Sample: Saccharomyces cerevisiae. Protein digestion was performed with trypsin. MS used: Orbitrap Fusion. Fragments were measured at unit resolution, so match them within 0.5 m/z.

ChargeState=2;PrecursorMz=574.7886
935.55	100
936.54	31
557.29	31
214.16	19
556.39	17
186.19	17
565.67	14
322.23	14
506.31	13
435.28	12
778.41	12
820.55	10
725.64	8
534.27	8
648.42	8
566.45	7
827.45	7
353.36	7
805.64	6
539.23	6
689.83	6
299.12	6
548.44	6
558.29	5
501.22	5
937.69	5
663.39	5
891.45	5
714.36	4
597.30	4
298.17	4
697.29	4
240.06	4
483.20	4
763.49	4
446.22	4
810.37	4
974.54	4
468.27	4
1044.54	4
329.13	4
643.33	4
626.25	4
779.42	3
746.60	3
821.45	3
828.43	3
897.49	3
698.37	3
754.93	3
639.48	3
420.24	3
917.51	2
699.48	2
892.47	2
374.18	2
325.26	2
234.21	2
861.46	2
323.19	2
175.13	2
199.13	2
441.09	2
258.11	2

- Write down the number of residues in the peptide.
  Peptide length = 11 residues.

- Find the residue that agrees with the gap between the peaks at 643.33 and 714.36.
  With a residue mass of 71.04, alanine (A) matches the gap of 71.03.

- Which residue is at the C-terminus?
  Residue: arginine (R).

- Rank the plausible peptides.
  NVS(+27.99)GDAAALFR
Match confidence: 90%

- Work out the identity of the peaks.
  [(175.13, "y1"), (186.19, "a2"), (214.16, "b2"), (322.23, "y2"), (329.13, "b3"), (435.28, "y3"), (468.27, "y9^2"), (483.20, "b5-H2O"), (501.22, "b5"), (506.31, "y4"), (565.67, "precursor-H2O^2"), (626.25, "b7-NH3"), (643.33, "b7"), (648.42, "y6"), (697.29, "b8-NH3"), (714.36, "b8"), (763.49, "y7"), (810.37, "b9-NH3"), (820.55, "y8"), (821.45, "y8 iso1"), (827.45, "b9"), (828.43, "b9 iso1"), (917.51, "y9-H2O"), (935.55, "y9"), (936.54, "y9 iso1"), (974.54, "b10")]

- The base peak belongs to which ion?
  Peak m/z 935.55 -> y9: the last 9 residues (SGDAAALFR), charge 1+.